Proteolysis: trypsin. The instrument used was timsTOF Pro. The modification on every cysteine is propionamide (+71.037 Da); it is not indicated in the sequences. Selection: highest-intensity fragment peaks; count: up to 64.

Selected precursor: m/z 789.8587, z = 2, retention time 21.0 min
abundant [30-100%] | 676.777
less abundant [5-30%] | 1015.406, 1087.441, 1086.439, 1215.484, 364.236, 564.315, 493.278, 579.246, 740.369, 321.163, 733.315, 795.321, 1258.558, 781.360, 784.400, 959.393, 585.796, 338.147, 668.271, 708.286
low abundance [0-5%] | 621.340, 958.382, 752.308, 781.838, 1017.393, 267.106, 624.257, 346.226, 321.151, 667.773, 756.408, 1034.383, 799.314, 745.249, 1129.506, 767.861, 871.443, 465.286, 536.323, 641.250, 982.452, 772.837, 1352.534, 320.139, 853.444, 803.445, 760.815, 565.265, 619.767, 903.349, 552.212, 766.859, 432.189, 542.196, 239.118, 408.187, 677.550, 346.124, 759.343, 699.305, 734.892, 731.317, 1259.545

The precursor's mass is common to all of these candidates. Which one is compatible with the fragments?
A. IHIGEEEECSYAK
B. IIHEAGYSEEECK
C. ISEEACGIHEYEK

(B)
Matched b and y ion counts: 3 for A, 20 for B and 1 for C.

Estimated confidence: confident
Explained peaks: 321.163: y2, 579.246: y4, 708.286: y5, 795.321: y6, 958.382: y7, 1015.406: y8, 1086.439: y9, 1215.484: y10, 1352.534: y11, 676.777: y11^2, 733.315: y12^2, 364.236: b3, 493.278: b4, 564.315: b5, 621.340: b6, 784.400: b7, 871.443: b8, 1129.506: b10, 565.265: b10^2, 1258.558: b11, 432.189: y3-H2O, 667.773: y11-H2O^2, 668.271: y11-NH3^2, 346.226: b3-H2O, 982.452: b9-H2O, 465.286: a4, 536.323: a5, 756.408: a7, 338.147: int(HEA), 346.124: int(SEE), 1087.441: y9 13C